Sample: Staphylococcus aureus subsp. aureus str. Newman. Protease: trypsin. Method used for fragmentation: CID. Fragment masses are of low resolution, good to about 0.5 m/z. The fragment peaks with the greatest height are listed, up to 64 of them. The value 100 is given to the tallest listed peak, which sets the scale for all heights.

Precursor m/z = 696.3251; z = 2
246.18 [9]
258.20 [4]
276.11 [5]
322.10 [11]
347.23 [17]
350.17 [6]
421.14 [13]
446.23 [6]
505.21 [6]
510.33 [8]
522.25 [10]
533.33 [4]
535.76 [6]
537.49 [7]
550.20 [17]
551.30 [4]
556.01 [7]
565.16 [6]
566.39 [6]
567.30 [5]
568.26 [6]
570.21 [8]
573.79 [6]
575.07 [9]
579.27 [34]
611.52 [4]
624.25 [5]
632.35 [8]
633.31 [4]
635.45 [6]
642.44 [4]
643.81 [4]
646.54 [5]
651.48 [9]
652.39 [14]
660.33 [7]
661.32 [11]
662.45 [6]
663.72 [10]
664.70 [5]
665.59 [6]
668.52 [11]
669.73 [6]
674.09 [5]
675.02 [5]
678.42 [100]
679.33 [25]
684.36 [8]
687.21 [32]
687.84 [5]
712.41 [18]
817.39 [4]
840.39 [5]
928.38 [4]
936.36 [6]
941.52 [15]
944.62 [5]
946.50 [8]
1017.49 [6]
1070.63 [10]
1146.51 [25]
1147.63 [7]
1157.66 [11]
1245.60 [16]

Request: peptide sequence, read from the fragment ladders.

With m/z 696.3251 and charge 2+, the precursor has a neutral mass of 1390.636 Da.

y series, C-terminal end first, starting from the mass of water plus a proton (19.018):
y2 246.18: +227.16 = maybe A + R, or K/Q + V, or L/I + N; order not shown
y4 446.23: +200.05 = maybe A + E, or L/I + S, or T + V; order not shown
y5 575.07: +128.84 = E
y6 712.41: +137.34 = H
y7 840.39: +127.98 = K/Q
y8 941.52: +101.13 = T
y9 1070.63: +129.11 = E
y10 1157.66: +87.03 = S
How far from the last y ion to MH+? 233.98 = maybe A + Y, or F + S, or H + P, or M(+15.99) + S; order not shown

b-ion ladder, read starting at the N-terminus, from a single proton (1.007):
b? 322.10: +321.09 = a stretch of undetermined residues
b? 817.39: +495.29 = a stretch of undetermined residues
b? 946.50: +129.11 = E
b? 1017.49: +70.99 = A
b? 1146.51: +129.02 = E
b? 1245.60: +99.09 = V
MH+ less water exceeds the last b ion by 128.03, corresponding to K/Q

Result: [233.98]SET(K/Q)HEAEV(K/Q), incomplete where a mass is shown.

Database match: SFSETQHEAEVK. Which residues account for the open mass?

233.98: SF, 234.100 by calculation
Whole peptide: calculated 1390.636 Da, measured 1390.636.

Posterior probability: 99%
Assigned peaks:
246.18,y2
446.23,y4
575.07,y5
712.41,y6
840.39,y7
421.14,y7++
941.52,y8
1070.63,y9
535.76,y9++
1157.66,y10
579.27,y10++
322.10,b3
817.39,b7
946.50,b8
1017.49,b9
1146.51,b10
1245.60,b11
928.38,b8-H2O
652.39,a6
687.21,parent-H2O++
1147.63,b10 isotope